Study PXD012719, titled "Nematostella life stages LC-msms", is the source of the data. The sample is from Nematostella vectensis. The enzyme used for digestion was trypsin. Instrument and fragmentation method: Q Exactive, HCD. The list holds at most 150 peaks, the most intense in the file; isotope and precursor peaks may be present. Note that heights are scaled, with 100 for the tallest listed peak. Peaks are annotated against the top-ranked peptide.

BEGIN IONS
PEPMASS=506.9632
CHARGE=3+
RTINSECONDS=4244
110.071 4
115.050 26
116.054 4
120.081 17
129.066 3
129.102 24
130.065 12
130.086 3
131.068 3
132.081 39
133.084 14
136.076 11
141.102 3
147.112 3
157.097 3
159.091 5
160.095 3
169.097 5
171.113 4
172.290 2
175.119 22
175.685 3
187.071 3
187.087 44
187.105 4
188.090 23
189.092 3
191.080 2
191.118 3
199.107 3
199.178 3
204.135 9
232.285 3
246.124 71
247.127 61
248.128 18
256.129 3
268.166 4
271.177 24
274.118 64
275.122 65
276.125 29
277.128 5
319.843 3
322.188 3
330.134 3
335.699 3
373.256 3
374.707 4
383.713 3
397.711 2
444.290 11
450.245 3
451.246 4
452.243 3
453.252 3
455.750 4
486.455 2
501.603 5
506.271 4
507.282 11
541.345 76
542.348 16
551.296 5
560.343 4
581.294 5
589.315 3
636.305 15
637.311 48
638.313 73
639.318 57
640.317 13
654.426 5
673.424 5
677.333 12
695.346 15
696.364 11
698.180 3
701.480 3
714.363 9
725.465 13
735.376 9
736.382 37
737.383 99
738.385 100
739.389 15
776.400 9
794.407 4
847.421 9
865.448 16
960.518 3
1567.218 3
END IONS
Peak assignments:
y1 175.119
y3 373.256
y4 444.290
y5 541.345
y5 2+ 271.177
y6 654.426
y7 725.465
b2 157.097
b6 551.296
b8 695.346
b9 794.407
b9 2+ 397.711
b10 865.448
b8-H2O 677.333
b9-H2O 776.400
b11-H2O 960.518
a2 129.102
int. PAV 268.166
H immonium 110.071
y5 M+1 542.348
First choice: VGHASVGSVALPAVVR (secure, 99%)
Modified residues: none | Precursor mass error: -0.0 ppm | Organism: Nematostella vectensis | Residues whose order the peaks leave open: V1-G2, H3-V6, G7-S8